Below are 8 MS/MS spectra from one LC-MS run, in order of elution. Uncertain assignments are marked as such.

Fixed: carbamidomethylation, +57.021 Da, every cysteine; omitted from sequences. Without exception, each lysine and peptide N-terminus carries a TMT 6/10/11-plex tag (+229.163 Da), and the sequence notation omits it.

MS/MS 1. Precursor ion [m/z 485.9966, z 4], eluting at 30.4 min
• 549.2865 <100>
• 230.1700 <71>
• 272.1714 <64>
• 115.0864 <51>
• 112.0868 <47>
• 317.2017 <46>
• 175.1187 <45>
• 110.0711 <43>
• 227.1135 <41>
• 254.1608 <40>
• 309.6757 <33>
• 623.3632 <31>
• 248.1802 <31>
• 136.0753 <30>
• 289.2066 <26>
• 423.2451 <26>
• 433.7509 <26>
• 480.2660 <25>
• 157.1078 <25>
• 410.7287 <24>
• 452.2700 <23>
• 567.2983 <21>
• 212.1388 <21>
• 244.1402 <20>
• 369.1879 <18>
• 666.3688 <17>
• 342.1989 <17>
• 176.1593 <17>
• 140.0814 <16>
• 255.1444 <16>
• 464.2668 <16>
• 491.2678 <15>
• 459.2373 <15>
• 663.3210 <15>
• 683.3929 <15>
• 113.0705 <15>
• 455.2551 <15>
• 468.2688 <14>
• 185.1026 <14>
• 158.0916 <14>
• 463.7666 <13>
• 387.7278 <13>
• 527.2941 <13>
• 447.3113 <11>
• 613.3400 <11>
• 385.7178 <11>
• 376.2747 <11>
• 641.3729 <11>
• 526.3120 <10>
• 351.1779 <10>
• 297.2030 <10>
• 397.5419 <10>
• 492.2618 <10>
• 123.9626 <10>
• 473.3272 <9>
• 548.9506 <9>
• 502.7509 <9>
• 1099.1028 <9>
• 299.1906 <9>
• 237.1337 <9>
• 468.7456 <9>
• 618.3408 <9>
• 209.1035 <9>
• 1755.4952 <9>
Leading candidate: SYSPRN[+0.9840]S[+79.9663]RPTGRPR
How sure: 55%
Runners-up: SYSPRNS[+79.9663]RPTGRPR selected as M+1 (20%); SYS[+79.9663]PRNSRPTGRPR selected as M+1 (15%)
Taxon: Homo sapiens
Fragment assignments, assuming the first: y1 (175.1187), y2 (272.1714), y6 (683.3929), y6^2 (342.1989), b1 (317.2017), b2 (480.2660), b3 (567.2983), b5^2 (410.7287), y1-H2O (157.1078), y1-NH3 (158.0916), y2-H2O (254.1608), y2-NH3 (255.1444), y4-NH3 (468.2688), y6-NH3 (666.3688), b3-H2O (549.2865), b6-H2O^2 (459.2373), b7-H3PO4^2 (502.7509), a1 (289.2066), a2 (452.2700), internal PRN[+0.9840] (369.1879), imm(R-NH3) (112.0868), imm(Y) (136.0753), whole tag (230.1700)

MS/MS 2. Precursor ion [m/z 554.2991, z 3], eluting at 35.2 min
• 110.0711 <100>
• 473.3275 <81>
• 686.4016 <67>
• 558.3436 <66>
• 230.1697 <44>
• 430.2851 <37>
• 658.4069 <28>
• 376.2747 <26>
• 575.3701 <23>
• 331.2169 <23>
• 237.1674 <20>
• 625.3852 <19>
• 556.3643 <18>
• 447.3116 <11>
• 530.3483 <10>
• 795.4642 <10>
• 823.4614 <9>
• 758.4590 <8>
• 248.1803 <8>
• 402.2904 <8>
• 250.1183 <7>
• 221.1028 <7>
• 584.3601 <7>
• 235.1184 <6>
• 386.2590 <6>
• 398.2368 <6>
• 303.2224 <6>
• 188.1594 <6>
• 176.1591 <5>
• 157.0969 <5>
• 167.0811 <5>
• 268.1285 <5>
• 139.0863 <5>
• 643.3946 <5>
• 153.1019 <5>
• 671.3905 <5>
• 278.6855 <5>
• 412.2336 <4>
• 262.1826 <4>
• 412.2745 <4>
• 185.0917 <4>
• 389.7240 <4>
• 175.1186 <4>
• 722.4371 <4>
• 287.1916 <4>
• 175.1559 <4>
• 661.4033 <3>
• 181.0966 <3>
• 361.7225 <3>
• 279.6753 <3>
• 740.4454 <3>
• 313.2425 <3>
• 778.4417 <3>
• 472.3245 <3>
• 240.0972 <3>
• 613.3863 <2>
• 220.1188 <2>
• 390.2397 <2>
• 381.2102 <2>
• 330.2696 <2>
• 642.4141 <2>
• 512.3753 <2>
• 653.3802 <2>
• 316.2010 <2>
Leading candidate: TVQQHPST[+79.9663]PK
How sure: 98%
Bonds covered: 7 of 9; Taxon: Homo sapiens
Fragment assignments: y1 (376.2747), y2 (473.3275), y2^2 (237.1674), b1 (331.2169), b2 (430.2851), b3 (558.3436), b4 (686.4016), b5 (823.4614), b5^2 (412.2336), y3-H3PO4 (556.3643), y3-H3PO4^2 (278.6855), y4-H3PO4 (643.3946), y5-H3PO4 (740.4454), b2-H2O (412.2745), a1 (303.2224), a2 (402.2904), a3 (530.3483), a4 (658.4069), a5 (795.4642), internal PS-CO (157.0969), internal PS-H2O (167.0811), internal PS (185.0917), internal HP (235.1184), imm(H) (110.0711), whole tag (230.1697)

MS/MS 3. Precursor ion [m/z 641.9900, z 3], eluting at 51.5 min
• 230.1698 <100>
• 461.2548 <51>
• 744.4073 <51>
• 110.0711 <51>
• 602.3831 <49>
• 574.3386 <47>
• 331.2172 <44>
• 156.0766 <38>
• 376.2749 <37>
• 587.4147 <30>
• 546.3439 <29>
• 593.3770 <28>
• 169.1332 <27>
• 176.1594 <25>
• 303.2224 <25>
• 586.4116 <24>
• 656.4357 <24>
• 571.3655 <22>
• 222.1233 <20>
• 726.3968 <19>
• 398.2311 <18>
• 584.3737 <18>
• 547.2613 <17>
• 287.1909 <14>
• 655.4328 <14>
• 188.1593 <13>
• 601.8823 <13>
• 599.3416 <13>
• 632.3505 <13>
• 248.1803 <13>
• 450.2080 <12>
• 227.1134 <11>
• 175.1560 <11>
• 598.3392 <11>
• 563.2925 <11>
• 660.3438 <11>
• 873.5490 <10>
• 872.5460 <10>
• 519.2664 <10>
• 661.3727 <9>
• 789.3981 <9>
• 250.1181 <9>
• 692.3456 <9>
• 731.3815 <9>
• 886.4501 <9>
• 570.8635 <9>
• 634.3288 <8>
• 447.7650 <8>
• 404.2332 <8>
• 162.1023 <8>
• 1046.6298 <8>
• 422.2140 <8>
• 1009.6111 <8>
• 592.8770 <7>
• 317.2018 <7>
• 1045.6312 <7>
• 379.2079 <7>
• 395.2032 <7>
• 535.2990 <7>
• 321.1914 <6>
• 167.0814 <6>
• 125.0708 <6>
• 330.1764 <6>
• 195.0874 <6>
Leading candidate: SSGLST[+79.9663]PVPPSAGHLAH
How sure: 98%
Bonds covered: 10 of 16; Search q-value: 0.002; Taxon: Homo sapiens
Fragment assignments: y1 (156.0766), y2 (227.1134), y7 (692.3456), y8 (789.3981), y8^2 (395.2032), y9 (886.4501), b1 (317.2018), b2 (404.2332), b3 (461.2548), b4 (574.3386), b5 (661.3727), b6-H3PO4 (744.4073), a4 (546.3439), internal AGHL (379.2079), internal PSAGH (450.2080), internal PPSAGH (547.2613), internal PSAGHL (563.2925), imm(H) (110.0711), whole tag (230.1698)

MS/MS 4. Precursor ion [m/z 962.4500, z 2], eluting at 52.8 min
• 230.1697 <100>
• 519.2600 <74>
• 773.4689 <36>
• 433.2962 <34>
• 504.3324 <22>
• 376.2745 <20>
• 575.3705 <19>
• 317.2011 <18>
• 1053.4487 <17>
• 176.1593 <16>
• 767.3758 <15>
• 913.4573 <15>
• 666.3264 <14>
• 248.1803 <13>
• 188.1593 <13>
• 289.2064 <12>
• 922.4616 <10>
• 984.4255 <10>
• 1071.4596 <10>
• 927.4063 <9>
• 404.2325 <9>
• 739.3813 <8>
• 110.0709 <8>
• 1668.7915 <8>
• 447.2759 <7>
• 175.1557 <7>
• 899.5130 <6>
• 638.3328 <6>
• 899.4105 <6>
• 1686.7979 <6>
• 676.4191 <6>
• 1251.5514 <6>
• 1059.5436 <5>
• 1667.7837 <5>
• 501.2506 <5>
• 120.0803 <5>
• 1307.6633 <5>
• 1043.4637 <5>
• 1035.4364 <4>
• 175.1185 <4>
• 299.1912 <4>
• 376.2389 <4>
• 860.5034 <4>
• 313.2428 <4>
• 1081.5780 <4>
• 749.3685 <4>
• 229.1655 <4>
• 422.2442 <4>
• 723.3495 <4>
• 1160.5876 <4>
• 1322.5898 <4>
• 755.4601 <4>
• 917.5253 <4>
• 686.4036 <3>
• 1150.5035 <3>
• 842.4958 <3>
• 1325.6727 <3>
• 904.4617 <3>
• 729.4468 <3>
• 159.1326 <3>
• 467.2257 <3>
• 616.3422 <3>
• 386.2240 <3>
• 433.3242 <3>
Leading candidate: SSDFTCGS[+79.9663]PTAAGK
How sure: 99%
Bonds covered: 13 of 13; Taxon: Homo sapiens
Fragment assignments: y1 (376.2745), y2 (433.2962), y3 (504.3324), y4 (575.3705), y5 (676.4191), y6 (773.4689), b1 (317.2011), b2 (404.2325), b3 (519.2600), b4 (666.3264), b5 (767.3758), b6 (927.4063), b7 (984.4255), y6-H2O (755.4601), y7-H3PO4 (842.4958), y7-H2O (922.4616), y8-H3PO4 (899.5130), y9-H3PO4 (1059.5436), y10-H3PO4 (1160.5876), y11-H3PO4 (1307.6633), b2-H2O (386.2240), b3-H2O (501.2506), b5-H2O (749.3685), b8-H3PO4 (1053.4487), b9-H3PO4 (1150.5035), b10-H3PO4 (1251.5514), b11-H3PO4 (1322.5898), a1 (289.2064), a2 (376.2389), a4 (638.3328), a5 (739.3813), a6 (899.4105), parent-H3PO4^2 (913.4573), imm(F) (120.0803), whole tag (230.1697)

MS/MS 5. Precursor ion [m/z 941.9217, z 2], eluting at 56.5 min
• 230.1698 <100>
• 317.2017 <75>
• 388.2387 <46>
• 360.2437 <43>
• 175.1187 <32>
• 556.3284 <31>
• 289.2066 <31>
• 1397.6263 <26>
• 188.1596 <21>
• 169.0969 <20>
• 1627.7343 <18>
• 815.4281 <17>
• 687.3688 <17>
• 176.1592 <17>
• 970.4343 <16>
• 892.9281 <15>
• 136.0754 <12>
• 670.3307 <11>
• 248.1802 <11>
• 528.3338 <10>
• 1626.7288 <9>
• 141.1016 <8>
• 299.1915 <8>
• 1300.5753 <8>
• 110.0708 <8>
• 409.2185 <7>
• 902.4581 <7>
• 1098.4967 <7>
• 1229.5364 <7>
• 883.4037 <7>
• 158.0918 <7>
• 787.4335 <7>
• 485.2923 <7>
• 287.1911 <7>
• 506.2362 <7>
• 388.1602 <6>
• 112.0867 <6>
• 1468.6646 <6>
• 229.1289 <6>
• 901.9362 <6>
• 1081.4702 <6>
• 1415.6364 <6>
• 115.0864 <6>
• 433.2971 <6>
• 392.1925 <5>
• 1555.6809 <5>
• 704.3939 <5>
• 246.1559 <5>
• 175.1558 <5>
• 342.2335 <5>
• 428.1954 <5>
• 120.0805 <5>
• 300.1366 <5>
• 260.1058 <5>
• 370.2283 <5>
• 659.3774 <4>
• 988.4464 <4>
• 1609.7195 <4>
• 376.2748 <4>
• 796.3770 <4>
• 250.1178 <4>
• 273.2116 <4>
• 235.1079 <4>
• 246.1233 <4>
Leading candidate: SAPAMQSSGS[+79.9663]FNYAR
How sure: 85%
Runners-up: SAPAMQSS[+79.9663]GSFNYAR (15%)
These differ only in where the modification sits.
Bonds covered: 11 of 14; Taxon: Homo sapiens
Fragment assignments, assuming the first: y1 (175.1187), y2 (246.1559), y3 (409.2185), y5 (670.3307), b1 (317.2017), b2 (388.2387), b3 (485.2923), b4 (556.3284), b5 (687.3688), b6 (815.4281), b7 (902.4581), y1-NH3 (158.0918), y2-NH3 (229.1289), y3-NH3 (392.1925), y4-NH3 (506.2362), y7-H3PO4 (796.3770), y8-H3PO4 (883.4037), y9-H3PO4 (970.4343), y10-H3PO4 (1098.4967), y11-H3PO4 (1229.5364), y12-H3PO4 (1300.5753), y13-H3PO4 (1397.6263), y14-H3PO4 (1468.6646), b2-H2O (370.2283), a1 (289.2066), a2 (360.2437), a4 (528.3338), a5 (659.3774), a6 (787.4335), parent-H3PO4^2 (892.9281), internal AP-CO (141.1016), internal AP (169.0969), internal YA (235.1079), internal MQ (260.1058), internal PAM (300.1366), internal PAMQ (428.1954), imm(R-NH3) (112.0867), imm(F) (120.0805), imm(Y) (136.0754), whole tag (230.1698)

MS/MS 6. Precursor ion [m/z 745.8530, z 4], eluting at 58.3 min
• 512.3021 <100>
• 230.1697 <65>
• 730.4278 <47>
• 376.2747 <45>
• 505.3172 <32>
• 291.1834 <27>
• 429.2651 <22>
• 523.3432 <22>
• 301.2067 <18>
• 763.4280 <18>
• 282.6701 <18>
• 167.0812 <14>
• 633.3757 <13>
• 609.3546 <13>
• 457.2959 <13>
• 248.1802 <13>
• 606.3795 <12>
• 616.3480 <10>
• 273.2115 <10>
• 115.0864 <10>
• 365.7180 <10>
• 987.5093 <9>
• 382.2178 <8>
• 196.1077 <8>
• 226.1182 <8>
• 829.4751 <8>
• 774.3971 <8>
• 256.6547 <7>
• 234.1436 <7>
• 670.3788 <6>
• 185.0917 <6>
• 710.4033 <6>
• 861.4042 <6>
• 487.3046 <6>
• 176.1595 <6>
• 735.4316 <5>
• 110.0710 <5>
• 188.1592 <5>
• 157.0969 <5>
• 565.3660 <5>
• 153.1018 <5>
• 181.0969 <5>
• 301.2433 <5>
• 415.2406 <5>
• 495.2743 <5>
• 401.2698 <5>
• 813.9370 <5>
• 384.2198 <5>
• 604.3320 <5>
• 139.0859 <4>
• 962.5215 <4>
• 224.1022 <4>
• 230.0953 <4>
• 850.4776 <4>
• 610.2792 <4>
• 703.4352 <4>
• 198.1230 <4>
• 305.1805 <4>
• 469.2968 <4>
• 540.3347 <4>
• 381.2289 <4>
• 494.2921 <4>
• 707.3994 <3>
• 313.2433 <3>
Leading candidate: AQT[+79.9663]PPGPS[+79.9663]LSGSKS[+79.9663]PCPQEK
How sure: 30%
Runners-up: AQT[+79.9663]PPGPSLSGS[+79.9663]KS[+79.9663]PCPQEK (30%); AQT[+79.9663]PPGPSLS[+79.9663]GSKS[+79.9663]PCPQEK (30%)
These differ only in where the modification sits.
Taxon: Homo sapiens
Fragment assignments, assuming the first: y1 (376.2747), y2 (505.3172), y3 (633.3757), y4 (730.4278), y4^2 (365.7180), y6 (987.5093), b1 (301.2067), b2 (429.2651), b3 (610.2792), b6 (861.4042), y2-H2O (487.3046), y3-NH3 (616.3480), y8-H3PO4^2 (707.3994), b3-H3PO4 (512.3021), b4-H3PO4 (609.3546), b6-H3PO4 (763.4280), a1 (273.2115), a2 (401.2698), internal PQ-CO (198.1230), internal PQ (226.1182), whole tag (230.1697)

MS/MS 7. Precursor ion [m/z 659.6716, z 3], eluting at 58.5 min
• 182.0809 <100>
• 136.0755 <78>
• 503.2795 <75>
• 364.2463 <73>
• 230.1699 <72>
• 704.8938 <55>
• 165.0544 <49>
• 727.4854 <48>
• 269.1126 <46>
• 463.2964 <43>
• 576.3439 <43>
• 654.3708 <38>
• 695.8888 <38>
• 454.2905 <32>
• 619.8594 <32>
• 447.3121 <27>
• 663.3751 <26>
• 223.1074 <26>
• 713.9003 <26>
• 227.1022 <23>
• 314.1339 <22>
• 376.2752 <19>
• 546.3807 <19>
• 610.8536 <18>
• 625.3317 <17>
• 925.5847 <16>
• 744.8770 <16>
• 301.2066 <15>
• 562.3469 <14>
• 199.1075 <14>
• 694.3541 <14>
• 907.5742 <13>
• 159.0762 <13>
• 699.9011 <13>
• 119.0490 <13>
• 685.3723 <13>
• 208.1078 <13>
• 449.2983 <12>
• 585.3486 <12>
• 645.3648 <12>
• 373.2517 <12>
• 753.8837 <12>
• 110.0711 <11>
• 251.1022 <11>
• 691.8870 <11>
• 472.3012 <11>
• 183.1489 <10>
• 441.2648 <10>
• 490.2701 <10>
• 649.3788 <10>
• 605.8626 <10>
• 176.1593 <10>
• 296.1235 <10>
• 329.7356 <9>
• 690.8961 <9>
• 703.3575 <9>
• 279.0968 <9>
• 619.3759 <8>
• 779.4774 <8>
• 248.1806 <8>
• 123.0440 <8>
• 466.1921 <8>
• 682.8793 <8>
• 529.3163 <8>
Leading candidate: AKS[+79.9663]PTPESSTIASY
How sure: 85%
Runners-up: AKSPT[+79.9663]PESSTIASY (10%)
These differ only in where the modification sits.
Bonds covered: 5 of 13; Taxon: Homo sapiens
Fragment assignments, assuming the first: y1 (182.0809), y2 (269.1126), b1 (301.2066), b2^2 (329.7356), b7^2 (625.3317), y2-H2O (251.1022), b3-H3PO4 (727.4854), b3-H3PO4^2 (364.2463), b5-H3PO4 (925.5847), b5-H3PO4^2 (463.2964), b5-H2O^2 (503.2795), b7-H3PO4^2 (576.3439), b8-H3PO4^2 (619.8594), b9-H3PO4^2 (663.3751), b9-H2O^2 (703.3575), b10-H3PO4^2 (713.9003), b10-H2O^2 (753.8837), internal AS (159.0762), internal PT (199.1075), internal PE (227.1022), internal PES-H2O (296.1235), internal PES (314.1339), imm(Y) (136.0755), whole tag (230.1699)

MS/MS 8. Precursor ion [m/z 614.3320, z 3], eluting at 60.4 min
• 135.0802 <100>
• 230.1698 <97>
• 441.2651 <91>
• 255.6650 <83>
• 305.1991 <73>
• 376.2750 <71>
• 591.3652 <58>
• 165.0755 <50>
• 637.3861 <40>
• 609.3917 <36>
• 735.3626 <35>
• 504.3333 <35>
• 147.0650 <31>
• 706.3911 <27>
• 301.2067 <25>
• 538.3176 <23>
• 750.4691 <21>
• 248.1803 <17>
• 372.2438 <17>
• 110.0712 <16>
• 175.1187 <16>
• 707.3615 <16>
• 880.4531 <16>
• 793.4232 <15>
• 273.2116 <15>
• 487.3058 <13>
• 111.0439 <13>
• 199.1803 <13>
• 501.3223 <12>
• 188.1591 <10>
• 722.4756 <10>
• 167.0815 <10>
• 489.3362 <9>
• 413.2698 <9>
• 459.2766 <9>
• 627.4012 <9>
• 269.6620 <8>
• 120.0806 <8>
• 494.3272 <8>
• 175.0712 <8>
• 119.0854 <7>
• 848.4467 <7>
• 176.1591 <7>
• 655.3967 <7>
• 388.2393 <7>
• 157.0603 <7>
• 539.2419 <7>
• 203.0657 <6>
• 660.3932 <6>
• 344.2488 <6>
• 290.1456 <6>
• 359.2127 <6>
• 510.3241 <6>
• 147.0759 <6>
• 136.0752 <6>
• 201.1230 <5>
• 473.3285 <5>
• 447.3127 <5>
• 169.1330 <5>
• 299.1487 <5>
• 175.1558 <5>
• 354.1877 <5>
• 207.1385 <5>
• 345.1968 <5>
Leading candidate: AAS[+79.9663]PVLLSSNSQK selected as M+1
How sure: 75%
Fragment assignments: y1 (376.2750), y2 (504.3333), y3 (591.3652), b1 (301.2067), b2 (372.2438), b3 (539.2419), b5 (735.3626), b6 (848.4467), y2-NH3 (487.3058), b3-H3PO4 (441.2651), b4-H3PO4 (538.3176), b5-H3PO4 (637.3861), b6-H3PO4 (750.4691), a1 (273.2116), a2 (344.2488), internal PVLLS (510.3241), whole tag (230.1698)

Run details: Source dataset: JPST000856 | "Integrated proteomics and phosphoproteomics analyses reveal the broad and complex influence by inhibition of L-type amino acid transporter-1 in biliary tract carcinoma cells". Material from Homo sapiens was analysed. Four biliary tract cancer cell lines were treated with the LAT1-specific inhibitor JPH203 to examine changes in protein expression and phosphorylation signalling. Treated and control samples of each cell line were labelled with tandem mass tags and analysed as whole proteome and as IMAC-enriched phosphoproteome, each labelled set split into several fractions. Experimental condition: strain: KKU-100; material: biliary tract cancer cells; extract: IMAC phosphopeptide enrichment. Enzyme used for proteolysis: trypsin. The mass spectrometer used for acquisition was Q Exactive.